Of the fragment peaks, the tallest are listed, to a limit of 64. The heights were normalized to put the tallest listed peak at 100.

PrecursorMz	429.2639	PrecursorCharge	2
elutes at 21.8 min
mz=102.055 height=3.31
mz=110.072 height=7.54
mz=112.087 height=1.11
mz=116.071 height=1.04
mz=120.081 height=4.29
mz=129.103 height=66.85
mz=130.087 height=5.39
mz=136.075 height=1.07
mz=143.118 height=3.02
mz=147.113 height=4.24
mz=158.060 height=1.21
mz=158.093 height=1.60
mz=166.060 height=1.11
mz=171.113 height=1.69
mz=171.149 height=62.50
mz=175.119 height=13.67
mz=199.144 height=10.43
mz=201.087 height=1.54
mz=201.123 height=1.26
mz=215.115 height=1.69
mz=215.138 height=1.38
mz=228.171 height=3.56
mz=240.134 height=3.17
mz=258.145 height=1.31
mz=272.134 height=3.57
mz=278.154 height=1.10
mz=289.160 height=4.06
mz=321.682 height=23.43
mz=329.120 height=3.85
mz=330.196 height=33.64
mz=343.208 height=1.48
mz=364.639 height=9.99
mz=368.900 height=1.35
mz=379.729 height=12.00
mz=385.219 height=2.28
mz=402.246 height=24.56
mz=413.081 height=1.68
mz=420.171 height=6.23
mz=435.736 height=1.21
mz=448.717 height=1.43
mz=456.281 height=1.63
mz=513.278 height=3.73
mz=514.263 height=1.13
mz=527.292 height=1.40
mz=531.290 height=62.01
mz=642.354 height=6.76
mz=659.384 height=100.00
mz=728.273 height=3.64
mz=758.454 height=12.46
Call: VVKELNR
Reliability: 0.99
PTMs: none; Calculated mass: 856.5131 Da; Explained intensity: 74%; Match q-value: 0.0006; Protein match: Dipeptidase 1 (DPEP1, P16444); Measured neutral mass: 856.513 Da; Residues whose order the peaks leave open: none
Assignments: y_1 (175.119), y_2 (289.160), y_3 (402.246), y_4 (531.290), y_5 (659.384), y_5^2+ (330.196), y_6 (758.454), y_6^2+ (379.729), b_2 (199.144), b_4 (456.281), y_1-NH3 (158.093), y_2-NH3 (272.134), y_3-NH3 (385.219), y_4-H2O (513.278), y_4-NH3 (514.263), y_5-NH3 (642.354), y_5-NH3^2+ (321.682), a_2 (171.149), int. VK (228.171), int. KE-H2O (240.134), int. KE (258.145), immonium E (102.055), immonium R-NH3 (112.087)

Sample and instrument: Taxon: Homo sapiens. Conditions of this sample: run type: fraction series; material: kidney cortex biopsy, pooled; fraction: gel slice 13. enzyme=trypsin. The instrument in this experiment was Q Exactive HF.